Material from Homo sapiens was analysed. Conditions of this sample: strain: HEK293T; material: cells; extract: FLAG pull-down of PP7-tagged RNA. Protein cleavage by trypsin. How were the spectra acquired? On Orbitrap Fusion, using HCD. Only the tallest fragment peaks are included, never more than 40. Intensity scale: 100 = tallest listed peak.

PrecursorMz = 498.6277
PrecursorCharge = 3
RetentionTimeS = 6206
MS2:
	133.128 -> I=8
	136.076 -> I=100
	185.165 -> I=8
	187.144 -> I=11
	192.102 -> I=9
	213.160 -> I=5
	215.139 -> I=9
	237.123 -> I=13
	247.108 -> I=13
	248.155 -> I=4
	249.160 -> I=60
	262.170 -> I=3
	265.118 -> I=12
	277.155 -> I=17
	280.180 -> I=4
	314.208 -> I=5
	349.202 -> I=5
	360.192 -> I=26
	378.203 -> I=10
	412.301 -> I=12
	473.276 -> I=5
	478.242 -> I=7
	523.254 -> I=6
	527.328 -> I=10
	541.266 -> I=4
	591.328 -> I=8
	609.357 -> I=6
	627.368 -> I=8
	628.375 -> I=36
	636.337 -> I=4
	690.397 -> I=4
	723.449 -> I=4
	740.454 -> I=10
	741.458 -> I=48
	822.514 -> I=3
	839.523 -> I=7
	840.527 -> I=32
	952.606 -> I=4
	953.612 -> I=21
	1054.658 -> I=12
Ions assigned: 280.180 y2 +EK(+4.03), 412.301 y3 +K(+4.03), 527.328 y4 +D, 628.375 y5 +T, 741.458 y6 +I, 840.527 y7 +V, 953.612 y8 +L, 1054.658 y9 +T, 277.155 b2 +YL, 541.266 b4 +YT, 133.128 y1-H2O, 262.170 y2-H2O, 723.449 y6-H2O, 822.514 y7-H2O, 523.254 b4-H2O, 636.337 b5-H2O, 249.160 a2, 185.165 int LV-CO, 187.144 int TL-CO, 213.160 int LV, 215.139 int TL, 237.123 int YT-CO, 247.108 int YT-H2O, 248.155 int DK(+4.03), 265.118 int YT, 314.208 int TLV, 349.202 int TDK(+4.03), 360.192 int LYT-H2O, 378.203 int LYT, 478.242 int TDK(+4.03)E, 136.076 imm Y
Top candidate: YLYTLVITDK(+4.03)EK(+4.03) - secure
PTMs: a SILAC label on K10 and a SILAC label on K12
Formula: C70H104[2H]8N14O21
Share of listed intensity explained: 89%
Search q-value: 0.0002
From protein: Large ribosomal subunit protein eL38 (RPL38, P63173)
Neutral mass: 1492.861 Da
Order not shown by the fragments: Y1-L2, E11-K12